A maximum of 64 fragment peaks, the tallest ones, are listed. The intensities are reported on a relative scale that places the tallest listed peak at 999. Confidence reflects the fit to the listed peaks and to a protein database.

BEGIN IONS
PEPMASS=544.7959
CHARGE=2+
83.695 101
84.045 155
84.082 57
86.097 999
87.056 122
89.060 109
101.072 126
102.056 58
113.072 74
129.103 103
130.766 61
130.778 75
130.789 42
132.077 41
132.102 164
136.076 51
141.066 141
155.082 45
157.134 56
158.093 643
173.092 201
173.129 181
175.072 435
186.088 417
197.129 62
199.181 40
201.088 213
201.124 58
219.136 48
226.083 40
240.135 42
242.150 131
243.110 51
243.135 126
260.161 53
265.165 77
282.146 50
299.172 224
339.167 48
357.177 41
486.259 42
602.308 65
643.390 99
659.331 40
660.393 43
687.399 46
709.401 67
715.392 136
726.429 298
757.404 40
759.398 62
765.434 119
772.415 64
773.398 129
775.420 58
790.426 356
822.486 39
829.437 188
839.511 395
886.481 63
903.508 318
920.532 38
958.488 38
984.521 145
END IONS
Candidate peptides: {"NALM[Oxidation]RLNQL": 0.85, "NALM[Oxidation]RLNQI": 0.10}
Formula: C45H81N15O14S | Backbone bonds with an ion: 7 of 8
What each peak is, taking the likeliest candidate:
* 84.045 = imm Q-NH3
* 86.097 = imm L/I
* 87.056 = a1+
* 101.072 = imm Q
* 132.102 = y1+
* 158.093 = a2+
* 186.088 = b2+
* 242.150 = y2-H2O+
* 243.110 = internal NQ
* 243.135 = y2-NH3+
* 260.161 = y2+
* 282.146 = b3-NH3+
* 299.172 = b3+
* 357.177 = y3-NH3+
* 602.308 = b5+
* 643.390 = y5+
* 687.399 = a6+
* 715.392 = b6+
* 726.429 = y6-CH4SO+
* 765.434 = b7-CH4SO+
* 773.398 = y6-NH3+
* 790.426 = y6+
* 829.437 = b7+
* 839.511 = y7-CH4SO+
* 886.481 = y7-NH3+
* 903.508 = y7+

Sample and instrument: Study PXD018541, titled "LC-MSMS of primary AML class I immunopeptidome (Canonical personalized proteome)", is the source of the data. The biological material was derived from Homo sapiens. The analysis was done without digesting the sample with a protease. Recorded on Q Exactive HF.